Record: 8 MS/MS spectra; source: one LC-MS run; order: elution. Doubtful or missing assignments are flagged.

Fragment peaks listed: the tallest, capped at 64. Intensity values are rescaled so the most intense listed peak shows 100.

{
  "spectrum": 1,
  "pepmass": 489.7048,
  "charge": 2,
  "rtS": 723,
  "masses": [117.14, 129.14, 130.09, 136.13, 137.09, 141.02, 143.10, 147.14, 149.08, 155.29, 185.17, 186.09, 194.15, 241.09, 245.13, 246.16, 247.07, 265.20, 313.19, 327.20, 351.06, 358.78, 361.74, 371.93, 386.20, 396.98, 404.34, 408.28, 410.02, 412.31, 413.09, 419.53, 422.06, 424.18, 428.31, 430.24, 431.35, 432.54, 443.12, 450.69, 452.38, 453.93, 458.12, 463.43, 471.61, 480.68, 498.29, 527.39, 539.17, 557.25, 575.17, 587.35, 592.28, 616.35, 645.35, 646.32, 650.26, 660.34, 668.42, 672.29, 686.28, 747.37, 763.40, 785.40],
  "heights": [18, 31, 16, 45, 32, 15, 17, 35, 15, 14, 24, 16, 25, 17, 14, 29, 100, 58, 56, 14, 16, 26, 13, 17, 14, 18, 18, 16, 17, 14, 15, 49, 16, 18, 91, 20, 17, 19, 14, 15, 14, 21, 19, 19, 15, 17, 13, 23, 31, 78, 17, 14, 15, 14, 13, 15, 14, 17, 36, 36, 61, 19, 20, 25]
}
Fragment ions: 185.17 [y1 +R[Label:13C(6)15N(4)]], 313.19 [y3 +GA], 428.31 [y4 +D], 557.25 [y5 +E], 686.28 [y6 +E], 422.06 [b3 +EYE], 265.20 [a2], 480.68 [precursor-H2O²⁺], 136.13 [imm(Y)]
Best candidate: EYEEDGAR[Label:13C(6)15N(4)]
ID confidence: secure
Mods: a heavy SILAC label on R8 | Molecular formula: C33[13C]6H57N7[15N]4O18 | Bond coverage: 5 of 7 | Order taken from the database: E1-Y2, G6-A7

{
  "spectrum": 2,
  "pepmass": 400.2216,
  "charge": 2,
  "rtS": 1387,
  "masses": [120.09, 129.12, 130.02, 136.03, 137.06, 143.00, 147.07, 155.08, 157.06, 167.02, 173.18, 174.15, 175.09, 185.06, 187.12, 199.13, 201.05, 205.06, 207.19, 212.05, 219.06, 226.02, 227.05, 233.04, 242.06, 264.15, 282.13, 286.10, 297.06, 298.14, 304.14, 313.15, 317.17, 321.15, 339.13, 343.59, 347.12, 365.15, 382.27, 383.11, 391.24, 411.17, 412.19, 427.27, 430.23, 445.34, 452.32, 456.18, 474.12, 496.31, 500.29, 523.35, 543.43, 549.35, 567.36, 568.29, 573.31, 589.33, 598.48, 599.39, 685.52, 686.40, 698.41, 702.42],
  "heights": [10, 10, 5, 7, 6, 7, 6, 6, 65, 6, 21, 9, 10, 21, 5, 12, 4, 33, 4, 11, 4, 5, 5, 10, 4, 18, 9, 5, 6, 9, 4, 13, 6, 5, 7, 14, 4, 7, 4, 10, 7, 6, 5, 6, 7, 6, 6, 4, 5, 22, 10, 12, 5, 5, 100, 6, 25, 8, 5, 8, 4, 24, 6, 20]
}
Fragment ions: 185.06 [y1 +R[Label:13C(6)15N(4)]], 282.13 [y2 +P], 383.11 [y3 +T], 496.31 [y4 +I], 567.36 [y5 +A], 698.41 [y6 +M], 233.04 [b2 +TM], 304.14 [b3 +A], 264.15 [y2-H2O], 365.15 [y3-H2O], 549.35 [y5-H2O], 286.10 [b3-H2O], 500.29 [b5-H2O], 205.06 [a2], 568.29 [y5 13C]
Best candidate: TMAITPR[Label:13C(6)15N(4)]
ID confidence: secure
Mods: a heavy SILAC label on R7 | Molecular formula: C27[13C]6H60N6[15N]4O10S | Bond coverage: 6 of 6 | Order taken from the database: none

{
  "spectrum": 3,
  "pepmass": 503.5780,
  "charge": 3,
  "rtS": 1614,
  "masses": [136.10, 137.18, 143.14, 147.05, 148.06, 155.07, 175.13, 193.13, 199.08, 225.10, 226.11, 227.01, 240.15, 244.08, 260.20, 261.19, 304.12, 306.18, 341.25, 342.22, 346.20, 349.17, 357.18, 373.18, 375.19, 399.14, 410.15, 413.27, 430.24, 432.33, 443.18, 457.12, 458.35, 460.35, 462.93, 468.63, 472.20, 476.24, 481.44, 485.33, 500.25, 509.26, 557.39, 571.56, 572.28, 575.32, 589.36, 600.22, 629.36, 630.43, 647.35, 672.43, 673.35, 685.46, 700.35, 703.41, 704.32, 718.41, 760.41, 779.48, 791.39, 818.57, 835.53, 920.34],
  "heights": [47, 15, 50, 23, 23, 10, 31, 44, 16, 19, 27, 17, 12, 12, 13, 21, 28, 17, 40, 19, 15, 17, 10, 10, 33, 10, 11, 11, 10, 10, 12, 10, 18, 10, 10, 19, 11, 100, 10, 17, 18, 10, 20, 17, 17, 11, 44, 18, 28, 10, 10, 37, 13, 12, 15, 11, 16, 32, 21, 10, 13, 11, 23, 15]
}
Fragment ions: 175.13 [y1 +R], 304.12 [y2 +E], 375.19 [y3 +A], 476.24 [y4 +T], 589.36 [y5 +L], 718.41 [y6 +E], 349.17 [b2 +[Carbamidomethyl]-YK], 575.32 [b4 +PE], 791.39 [b6 +SE], 920.34 [b7 +E], 357.18 [y3-H2O], 193.13 [a1], 136.10 [imm(Y)]
Best candidate: [Carbamidomethyl]-YKPESEELTAER
ID confidence: uncertain
Other contenders: YK[Carbamidomethyl]PESEELTAER - outside chance

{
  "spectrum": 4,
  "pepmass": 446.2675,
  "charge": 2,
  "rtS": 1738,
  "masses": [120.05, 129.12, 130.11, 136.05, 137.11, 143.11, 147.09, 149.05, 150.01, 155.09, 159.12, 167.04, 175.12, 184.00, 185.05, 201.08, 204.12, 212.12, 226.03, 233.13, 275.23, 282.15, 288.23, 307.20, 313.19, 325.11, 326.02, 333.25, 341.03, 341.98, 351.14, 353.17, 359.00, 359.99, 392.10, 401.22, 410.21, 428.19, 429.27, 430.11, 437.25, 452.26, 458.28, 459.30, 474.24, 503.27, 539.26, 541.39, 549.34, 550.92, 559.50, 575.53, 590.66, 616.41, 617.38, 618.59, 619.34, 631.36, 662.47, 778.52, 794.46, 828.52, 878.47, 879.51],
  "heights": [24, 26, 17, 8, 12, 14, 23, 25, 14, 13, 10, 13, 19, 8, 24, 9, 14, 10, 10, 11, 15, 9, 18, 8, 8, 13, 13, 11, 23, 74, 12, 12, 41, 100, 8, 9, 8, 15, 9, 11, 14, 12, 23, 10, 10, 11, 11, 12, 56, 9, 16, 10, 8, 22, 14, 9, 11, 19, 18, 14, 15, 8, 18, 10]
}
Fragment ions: 185.05 [y1 +R[Label:13C(6)15N(4)]], 282.15 [y2 +P], 353.17 [y3 +A], 452.26 [y4 +V], 549.34 [y5 +P], 275.23 [y5²⁺], 662.47 [y6 +L], 539.26 [b5], 167.04 [y1-H2O], 212.12 [b2-H2O], 325.11 [b3-H2O], 437.25 [precursor-H2O²⁺]
Best candidate: QTLPVAPR[Label:13C(6)15N(4)]
ID confidence: probable
Mods: a heavy SILAC label on R8 | Molecular formula: C33[13C]6H68N8[15N]4O11 | Bond coverage: 6 of 7 | Order taken from the database: Q1-T2

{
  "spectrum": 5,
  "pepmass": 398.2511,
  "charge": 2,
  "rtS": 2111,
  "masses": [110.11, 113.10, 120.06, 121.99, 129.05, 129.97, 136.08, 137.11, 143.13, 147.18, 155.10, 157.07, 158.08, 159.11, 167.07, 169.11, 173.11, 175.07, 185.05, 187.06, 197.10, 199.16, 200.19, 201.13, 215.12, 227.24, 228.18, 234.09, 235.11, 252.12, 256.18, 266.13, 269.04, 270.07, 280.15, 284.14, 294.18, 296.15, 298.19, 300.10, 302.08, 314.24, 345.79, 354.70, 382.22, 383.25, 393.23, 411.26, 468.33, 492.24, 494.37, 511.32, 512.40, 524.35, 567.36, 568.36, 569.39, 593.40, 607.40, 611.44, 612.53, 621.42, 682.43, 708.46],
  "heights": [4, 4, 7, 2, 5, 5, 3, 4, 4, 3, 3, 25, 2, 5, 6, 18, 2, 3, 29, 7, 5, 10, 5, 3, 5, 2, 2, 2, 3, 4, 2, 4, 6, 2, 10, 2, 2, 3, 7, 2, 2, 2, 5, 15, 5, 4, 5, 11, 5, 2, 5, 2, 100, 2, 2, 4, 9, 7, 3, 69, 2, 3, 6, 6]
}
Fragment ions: 298.19 [y2 +LR[Label:13C(6)15N(4)]], 411.26 [y3 +L], 512.40 [y4 +T], 611.44 [y5 +V], 708.46 [y6 +P], 354.70 [y6²⁺], 284.14 [b3 +SPV], 280.15 [y2-H2O], 393.23 [y3-H2O], 494.37 [y4-H2O], 266.13 [b3-H2O], 157.07 [a2], 256.18 [a3], 185.05 [b2 or y1], 612.53 [y5 13C]
Best candidate: SPVTLLR[Label:13C(6)15N(4)]
ID confidence: secure
Mods: a heavy SILAC label on R7 | Molecular formula: C29[13C]6H64N6[15N]4O10 | Bond coverage: 5 of 6 | Order taken from the database: L6-R7

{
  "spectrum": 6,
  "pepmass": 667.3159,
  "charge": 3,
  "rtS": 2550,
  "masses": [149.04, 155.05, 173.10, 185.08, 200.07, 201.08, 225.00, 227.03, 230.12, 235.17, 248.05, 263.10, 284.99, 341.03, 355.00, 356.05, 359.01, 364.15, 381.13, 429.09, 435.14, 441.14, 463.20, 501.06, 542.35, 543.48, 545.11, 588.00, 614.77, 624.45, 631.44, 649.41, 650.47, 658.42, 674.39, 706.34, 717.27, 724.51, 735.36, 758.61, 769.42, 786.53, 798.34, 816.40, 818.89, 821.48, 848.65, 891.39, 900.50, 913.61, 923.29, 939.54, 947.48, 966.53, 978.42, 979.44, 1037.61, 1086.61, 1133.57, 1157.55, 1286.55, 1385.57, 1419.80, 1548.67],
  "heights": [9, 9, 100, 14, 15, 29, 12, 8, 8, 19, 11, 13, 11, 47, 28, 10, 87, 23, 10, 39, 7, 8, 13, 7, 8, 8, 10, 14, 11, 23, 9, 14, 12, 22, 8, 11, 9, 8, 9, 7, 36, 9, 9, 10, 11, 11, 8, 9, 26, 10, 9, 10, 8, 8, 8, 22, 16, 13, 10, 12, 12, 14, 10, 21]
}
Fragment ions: 381.13 [y3 +EK[Label:13C(6)15N(2)]P], 724.51 [y6 +VED], 821.48 [y7 +P], 1037.61 [y9 +SE], 588.00 [y10²⁺ +H], 769.42 [y13²⁺ +AEY], 818.89 [y14²⁺ +V], 900.50 [y15²⁺ +Y], 201.08 [b2 +SL], 364.15 [b3 +Y], 463.20 [b4 +V], 235.17 [y2-NH3], 706.34 [y6-H2O], 891.39 [y15-H2O²⁺], 173.10 [a2], 435.14 [a4], 798.34 [a7]
Best candidate: SLYVAEYHSEPVEDEK[Label:13C(6)15N(2)]P
ID confidence: secure
Mods: a heavy SILAC label on K16 | Molecular formula: C83[13C]6H130N18[15N]2O32 | Bond coverage: 8 of 16 | Order taken from the database: S1-L2, A5-Y7, S9-E10, V12-D14, E15-P17

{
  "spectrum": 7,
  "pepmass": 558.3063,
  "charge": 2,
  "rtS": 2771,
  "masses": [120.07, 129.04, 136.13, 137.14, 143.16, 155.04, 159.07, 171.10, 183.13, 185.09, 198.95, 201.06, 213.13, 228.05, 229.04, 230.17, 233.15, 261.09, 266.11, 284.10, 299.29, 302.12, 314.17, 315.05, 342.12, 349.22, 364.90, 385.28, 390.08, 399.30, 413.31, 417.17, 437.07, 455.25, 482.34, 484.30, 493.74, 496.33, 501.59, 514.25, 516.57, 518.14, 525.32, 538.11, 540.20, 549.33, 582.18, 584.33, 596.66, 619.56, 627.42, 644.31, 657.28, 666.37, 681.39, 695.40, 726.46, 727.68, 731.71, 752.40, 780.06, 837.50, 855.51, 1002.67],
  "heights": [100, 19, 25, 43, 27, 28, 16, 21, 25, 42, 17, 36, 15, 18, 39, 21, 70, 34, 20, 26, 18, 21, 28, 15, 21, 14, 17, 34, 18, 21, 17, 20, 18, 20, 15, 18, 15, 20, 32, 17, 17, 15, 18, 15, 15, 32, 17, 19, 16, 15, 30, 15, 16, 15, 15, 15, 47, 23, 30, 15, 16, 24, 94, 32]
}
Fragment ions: 155.04 [y1 +K[Label:13C(6)15N(2)]], 284.10 [y2 +E], 385.28 [y3 +T], 514.25 [y4 +E], 627.42 [y5 +I], 314.17 [y5²⁺], 726.46 [y6 +V], 855.51 [y7 +E], 1002.67 [y8 +F], 261.09 [b2 +LF], 390.08 [b3 +E], 137.14 [y1-H2O], 266.11 [y2-H2O], 496.33 [y4-H2O], 837.50 [y7-H2O], 584.33 [b5-H2O], 233.15 [a2], 549.33 [precursor-H2O²⁺], 120.07 [imm(F)]
Best candidate: LFEVIETEK[Label:13C(6)15N(2)]
ID confidence: secure
Mods: a heavy SILAC label on K9 | Molecular formula: C45[13C]6H82N8[15N]2O17 | Bond coverage: 8 of 8 | Order taken from the database: none

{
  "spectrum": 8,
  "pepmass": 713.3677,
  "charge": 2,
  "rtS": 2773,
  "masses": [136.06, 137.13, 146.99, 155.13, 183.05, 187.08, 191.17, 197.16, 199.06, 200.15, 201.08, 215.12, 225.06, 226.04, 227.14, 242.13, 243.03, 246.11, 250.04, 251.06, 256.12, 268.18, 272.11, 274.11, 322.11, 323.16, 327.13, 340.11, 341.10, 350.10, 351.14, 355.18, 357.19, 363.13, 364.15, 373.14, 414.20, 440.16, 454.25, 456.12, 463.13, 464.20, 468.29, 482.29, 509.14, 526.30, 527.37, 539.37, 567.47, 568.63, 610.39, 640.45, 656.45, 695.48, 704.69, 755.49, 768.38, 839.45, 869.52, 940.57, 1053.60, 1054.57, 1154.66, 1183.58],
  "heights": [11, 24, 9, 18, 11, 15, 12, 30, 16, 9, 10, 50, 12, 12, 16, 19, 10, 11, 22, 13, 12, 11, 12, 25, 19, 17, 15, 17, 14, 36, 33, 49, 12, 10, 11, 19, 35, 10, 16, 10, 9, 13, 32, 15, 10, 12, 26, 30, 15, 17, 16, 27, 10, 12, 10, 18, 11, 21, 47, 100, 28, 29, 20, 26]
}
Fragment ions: 155.13 [y1 +K[Label:13C(6)15N(2)]], 256.12 [y2 +T], 327.13 [y3 +A], 414.20 [y4 +S], 527.37 [y5 +L], 640.45 [y6 +L], 755.49 [y7 +D], 869.52 [y8 +N], 940.57 [y9 +A], 1054.57 [y10 +N], 1183.58 [y11 +E], 137.13 [y1-H2O], 225.06 [b2-H2O], 468.29 [b4-H2O], 539.37 [b5-H2O], 768.38 [b7-H2O], 215.12 [a2], 704.69 [precursor-H2O²⁺]
Best candidate: ELENANDLLSATK[Label:13C(6)15N(2)]
ID confidence: secure
Mods: a heavy SILAC label on K13 | Molecular formula: C53[13C]6H100N14[15N]2O24 | Bond coverage: 11 of 12 | Order taken from the database: E1-L2

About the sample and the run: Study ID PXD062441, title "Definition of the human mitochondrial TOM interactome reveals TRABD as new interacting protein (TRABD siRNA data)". Sampled organism(s): Homo sapiens. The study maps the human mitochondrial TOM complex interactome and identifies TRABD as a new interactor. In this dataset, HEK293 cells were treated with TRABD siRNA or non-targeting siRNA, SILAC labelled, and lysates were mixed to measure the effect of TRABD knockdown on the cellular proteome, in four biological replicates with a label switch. SILAC-labelled HEK293 Flp-In T-REx cells, siRNA knockdown for 72 h, equal lysate amounts mixed, urea lysis, reduction/alkylation, tryptic in-solution digestion; Vanquish Neo UHPLC coupled to Orbitrap Ascend Tribrid. The sample: strain: HEK293 Flp-In T-REx; material: whole cell lysate; medium: SILAC DMEM high glucose with 10% dialyzed FBS; time: 72 h after siRNA transfection; silac mix: TRABD siRNA versus non-targeting siRNA. Proteins were cut into peptides with trypsin. Spectra were acquired by HCD fragmentation; the instrument was Orbitrap Ascend. Fragment masses are of low resolution, good to about 0.5 m/z.